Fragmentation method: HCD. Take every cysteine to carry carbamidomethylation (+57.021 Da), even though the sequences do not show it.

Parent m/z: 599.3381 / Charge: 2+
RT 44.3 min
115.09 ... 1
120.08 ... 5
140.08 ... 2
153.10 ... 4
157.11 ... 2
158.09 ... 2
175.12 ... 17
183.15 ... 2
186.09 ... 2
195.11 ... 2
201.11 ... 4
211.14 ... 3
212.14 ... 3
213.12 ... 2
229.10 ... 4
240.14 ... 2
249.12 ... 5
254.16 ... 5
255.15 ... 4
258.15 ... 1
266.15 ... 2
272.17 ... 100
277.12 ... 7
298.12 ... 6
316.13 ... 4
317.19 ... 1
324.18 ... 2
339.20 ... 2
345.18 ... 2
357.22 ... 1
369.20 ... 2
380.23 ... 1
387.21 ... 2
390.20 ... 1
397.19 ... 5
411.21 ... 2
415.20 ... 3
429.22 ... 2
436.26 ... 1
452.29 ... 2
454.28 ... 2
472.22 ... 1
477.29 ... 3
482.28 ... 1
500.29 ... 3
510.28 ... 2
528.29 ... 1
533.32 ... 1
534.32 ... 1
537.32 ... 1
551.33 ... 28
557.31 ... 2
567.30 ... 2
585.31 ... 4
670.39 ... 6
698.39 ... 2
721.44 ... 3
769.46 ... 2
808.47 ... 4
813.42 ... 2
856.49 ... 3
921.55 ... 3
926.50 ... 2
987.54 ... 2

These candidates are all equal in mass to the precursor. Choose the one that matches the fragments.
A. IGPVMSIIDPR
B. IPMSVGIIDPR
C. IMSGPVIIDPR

Candidate B: IPMSVGIIDPR.

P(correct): 99%
Identified fragments: 157.11 -> y1-H2O | 158.09 -> y1-NH3 | 175.12 -> y1 | 183.15 -> a2 | 201.11 -> internal PM-CO | 211.14 -> b2 | 229.10 -> internal PM | 254.16 -> y2-H2O | 255.15 -> y2-NH3 | 272.17 -> y2 | 298.12 -> internal PMS-H2O | 316.13 -> internal PMS | 324.18 -> b3-H2O | 357.22 -> internal SVGI | 411.21 -> b4-H2O | 415.20 -> internal PMSV | 429.22 -> b4 | 472.22 -> internal PMSVG | 482.28 -> y4-H2O | 500.29 -> y4 | 510.28 -> b5-H2O | 528.29 -> b5 | 557.31 -> a6 | 567.30 -> b6-H2O | 585.31 -> b6 | 670.39 -> y6 | 698.39 -> b7 | 769.46 -> y7 | 856.49 -> y8 | 926.50 -> b9 | 987.54 -> y9